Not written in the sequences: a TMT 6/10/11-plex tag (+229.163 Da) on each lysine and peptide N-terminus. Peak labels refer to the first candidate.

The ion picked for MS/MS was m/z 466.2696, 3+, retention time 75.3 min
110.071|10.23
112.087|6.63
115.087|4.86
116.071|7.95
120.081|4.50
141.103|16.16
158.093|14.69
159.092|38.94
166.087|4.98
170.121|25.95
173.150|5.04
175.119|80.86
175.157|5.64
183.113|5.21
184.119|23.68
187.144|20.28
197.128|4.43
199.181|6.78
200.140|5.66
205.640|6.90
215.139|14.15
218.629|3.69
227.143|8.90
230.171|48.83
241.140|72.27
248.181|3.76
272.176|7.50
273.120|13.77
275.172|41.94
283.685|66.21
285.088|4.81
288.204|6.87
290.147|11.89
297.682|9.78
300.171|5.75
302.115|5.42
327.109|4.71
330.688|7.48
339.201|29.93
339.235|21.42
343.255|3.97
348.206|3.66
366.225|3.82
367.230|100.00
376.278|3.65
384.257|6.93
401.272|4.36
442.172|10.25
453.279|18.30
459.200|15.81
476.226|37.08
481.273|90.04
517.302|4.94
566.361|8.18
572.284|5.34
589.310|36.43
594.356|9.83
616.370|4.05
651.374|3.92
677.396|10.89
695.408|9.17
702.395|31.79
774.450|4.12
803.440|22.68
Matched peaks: 110.071 -> immonium H, 112.087 -> immonium R-NH3, 158.093 -> y1-NH3, 159.092 -> immonium W, 175.119 -> y1, 184.119 -> b1^2, 187.144 -> int(IT-CO), 197.128 -> int(IT-H2O), 215.139 -> int(IT), 230.171 -> whole tag, 241.140 -> b2^2, 272.176 -> int(LW-CO), 273.120 -> y2-NH3, 290.147 -> y2, 297.682 -> b3^2, 300.171 -> int(LW), 302.115 -> int(WD), 339.201 -> b4-H2O^2, 339.235 -> a1, 348.206 -> b4^2, 367.230 -> b1, 453.279 -> a2, 459.200 -> y3-NH3, 476.226 -> y3, 481.273 -> b2, 566.361 -> a3, 572.284 -> y4-NH3, 589.310 -> y4, 594.356 -> b3, 677.396 -> b4-H2O, 695.408 -> b4, 702.395 -> y5, 803.440 -> y6
Best match: HNITLLWDR
Certainty: 99%
Formula: C61[13C]4H102N17[15N]O16; Mass error: +3.1 ppm; Matched intensity: 74%; Cleavages seen: 8 of 8; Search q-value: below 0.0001; From protein: Mitochondrial disaggregase (CLPB, Q9H078); Protein's organism: Homo sapiens; Precursor neutral mass: 1395.787 Da

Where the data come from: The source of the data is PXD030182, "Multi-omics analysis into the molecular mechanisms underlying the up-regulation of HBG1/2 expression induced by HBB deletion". The sample under study is from Homo sapiens. Experimental condition: strain: HUDEP2; material: cells; mixed conditions: wild type and HBB knockout. Enzyme: trypsin. Fragmentation by HCD; spectra measured on LTQ Orbitrap.